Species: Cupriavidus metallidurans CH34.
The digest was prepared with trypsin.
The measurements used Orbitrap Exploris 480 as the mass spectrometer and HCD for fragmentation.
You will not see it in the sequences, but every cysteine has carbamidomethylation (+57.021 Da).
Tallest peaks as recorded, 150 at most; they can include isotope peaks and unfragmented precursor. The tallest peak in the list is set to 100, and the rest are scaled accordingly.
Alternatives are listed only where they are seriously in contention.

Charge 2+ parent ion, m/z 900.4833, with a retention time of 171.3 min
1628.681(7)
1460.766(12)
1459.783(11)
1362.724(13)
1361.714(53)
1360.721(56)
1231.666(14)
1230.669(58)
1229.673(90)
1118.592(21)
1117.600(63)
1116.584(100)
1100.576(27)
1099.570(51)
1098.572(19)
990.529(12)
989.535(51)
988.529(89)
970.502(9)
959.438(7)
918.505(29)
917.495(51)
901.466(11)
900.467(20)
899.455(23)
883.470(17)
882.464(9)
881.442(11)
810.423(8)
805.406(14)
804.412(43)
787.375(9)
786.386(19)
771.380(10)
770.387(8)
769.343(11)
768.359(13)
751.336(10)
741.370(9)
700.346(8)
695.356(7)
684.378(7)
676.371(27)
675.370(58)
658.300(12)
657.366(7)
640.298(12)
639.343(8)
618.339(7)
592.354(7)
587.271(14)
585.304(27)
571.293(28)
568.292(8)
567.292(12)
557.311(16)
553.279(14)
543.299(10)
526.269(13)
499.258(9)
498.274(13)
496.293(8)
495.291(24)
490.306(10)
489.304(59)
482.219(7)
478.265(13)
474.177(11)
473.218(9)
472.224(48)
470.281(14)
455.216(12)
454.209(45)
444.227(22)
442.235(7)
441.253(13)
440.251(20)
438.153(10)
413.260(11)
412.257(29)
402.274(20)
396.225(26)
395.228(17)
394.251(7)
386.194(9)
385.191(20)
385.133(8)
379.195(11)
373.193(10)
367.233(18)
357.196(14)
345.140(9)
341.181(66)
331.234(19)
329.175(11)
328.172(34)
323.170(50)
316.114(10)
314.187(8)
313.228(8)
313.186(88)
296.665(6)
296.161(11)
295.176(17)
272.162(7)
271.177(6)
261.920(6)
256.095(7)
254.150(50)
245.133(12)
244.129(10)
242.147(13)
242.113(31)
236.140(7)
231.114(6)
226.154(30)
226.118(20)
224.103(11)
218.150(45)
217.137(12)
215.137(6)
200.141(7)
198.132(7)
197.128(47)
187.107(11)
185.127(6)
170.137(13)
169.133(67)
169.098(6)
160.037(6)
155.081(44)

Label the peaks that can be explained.
1116.58: y11, 1229.67: y12, 988.53: y10, 313.19: a4, 169.13: int. PV-CO, 341.18: b4, 489.30: y5, 675.37: y7, 1230.67: y12 isotope, 1360.72: y13, 1361.71: y13 isotope, 917.50: y9, 989.54: y10 isotope, 1099.57: y11-NH3, 323.17: b4-H2O, 254.15: int. GPV, 197.13: int. PV, 218.15: y2, 155.08: int. GP, 804.41: y8, 328.17: int. PVM, 242.11: int. SGP, 918.51: y9 isotope, 412.26: a5, 571.29: b6, 1100.58: y11-NH3 isotope, 676.37: y7 isotope, 444.23: int. MIQA, 385.19: int. GPVM, 440.25: b5, 226.12: b3-H2O, 402.27: y4, 1098.57: y11-H2O, 331.23: y3, 883.47: b9, 1231.67: y12 2nd isotope, 553.28: b6-H2O, 441.25: int. PVMI, 1362.72: y13 2nd isotope, 170.14: int. PV-CO isotope, 245.13: int. MI, 217.14: int. MI-CO, 187.11: b2, 224.10: int. SGP-H2O, 1459.78: y14, 413.26: a5 isotope, 329.18: int. PVM isotope, 316.11: int. EGE, 244.13: b3, 543.30: a6, 490.31: y5 isotope, 373.19: int. MIQ, 386.19: int. GPVM isotope, 787.38: y8-NH3, 345.14: int. GESA, 314.19: a4 isotope, 618.34: y6, 272.16: int. SAI, 200.14: y2-H2O, 198.13: int. PV isotope, 684.38: b7, 657.37: y7-H2O, 169.10: b2-H2O, 185.13: int. AL, 231.11: int. VM

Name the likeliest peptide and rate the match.
VSGPVMIQALEGESAIAK
ID confidence: 99%